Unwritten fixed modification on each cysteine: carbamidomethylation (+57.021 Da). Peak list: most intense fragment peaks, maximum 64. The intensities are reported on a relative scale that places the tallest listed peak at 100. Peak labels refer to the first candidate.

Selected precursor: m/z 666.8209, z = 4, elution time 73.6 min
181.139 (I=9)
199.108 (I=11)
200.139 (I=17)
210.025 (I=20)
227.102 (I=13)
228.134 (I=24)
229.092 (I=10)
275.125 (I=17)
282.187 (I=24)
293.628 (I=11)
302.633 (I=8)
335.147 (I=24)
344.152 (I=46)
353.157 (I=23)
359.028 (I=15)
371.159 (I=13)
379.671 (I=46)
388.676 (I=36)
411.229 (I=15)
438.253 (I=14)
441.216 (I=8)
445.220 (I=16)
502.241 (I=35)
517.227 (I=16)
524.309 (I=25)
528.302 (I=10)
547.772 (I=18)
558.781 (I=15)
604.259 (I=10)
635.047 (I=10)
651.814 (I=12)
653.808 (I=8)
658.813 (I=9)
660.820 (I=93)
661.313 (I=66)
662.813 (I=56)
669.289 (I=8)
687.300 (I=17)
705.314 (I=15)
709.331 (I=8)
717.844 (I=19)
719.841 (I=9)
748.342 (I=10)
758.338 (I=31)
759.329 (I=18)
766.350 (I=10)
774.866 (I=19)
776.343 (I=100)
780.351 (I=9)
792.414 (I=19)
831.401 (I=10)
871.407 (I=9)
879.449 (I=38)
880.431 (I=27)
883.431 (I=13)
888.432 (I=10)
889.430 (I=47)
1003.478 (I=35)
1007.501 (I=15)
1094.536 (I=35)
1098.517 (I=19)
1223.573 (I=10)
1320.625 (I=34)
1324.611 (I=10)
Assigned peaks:
| m/z | ion |
|---|---|
| 181.14 | y1 |
| 282.19 | y2 |
| 411.23 | y3 |
| 524.31 | y4 |
| 792.41 | y6 |
| 879.45 | y7 |
| 1007.50 | y8 |
| 1094.54 | y9 |
| 547.77 | y9^2+ |
| 1223.57 | y10 |
| 1320.63 | y11 |
| 660.82 | y11^2+ |
| 717.84 | y12^2+ |
| 774.87 | y13^2+ |
| 831.40 | y14^2+ |
| 888.43 | y15^2+ |
| 275.13 | b2 |
| 517.23 | b4 |
| 604.26 | b5 |
| 302.63 | b5^2+ |
| 705.31 | b6 |
| 353.16 | b6^2+ |
| 776.34 | b7 |
| 388.68 | b7^2+ |
| 889.43 | b8 |
| 445.22 | b8^2+ |
| 1003.48 | b9 |
| 502.24 | b9^2+ |
| 558.78 | b10^2+ |
| 651.81 | y11-18^2+ |
| 709.33 | y12-17^2+ |
| 766.35 | y13-17^2+ |
| 371.16 | b3-18 |
| 293.63 | b5-18^2+ |
| 687.30 | b6-18 |
| 344.15 | b6-18^2+ |
| 758.34 | b7-18 |
| 379.67 | b7-18^2+ |
| 871.41 | b8-18 |
| 199.11 | int PE-28 |
| 200.14 | int IN-28 |
| 227.10 | int PE |
| 228.13 | int IN |
| 229.09 | int NN |
Proposed peptides: {"HHNQSTAINLNNPESQSMHLETR[Label:13C(6)]": "99%"}
Chemical formula: C102[13C]6H172N38O39S | Intensity explained: 74% | Cleavages seen: 19 of 22 | Protein match: Eukaryotic translation initiation factor 3 subunit A (EIF3A, Q14152)

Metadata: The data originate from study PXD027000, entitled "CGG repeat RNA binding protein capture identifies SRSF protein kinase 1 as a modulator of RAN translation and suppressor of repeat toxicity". The sample was sourced from Homo sapiens. The protease used was trypsin. Instrument = Orbitrap Fusion; fragmentation = HCD.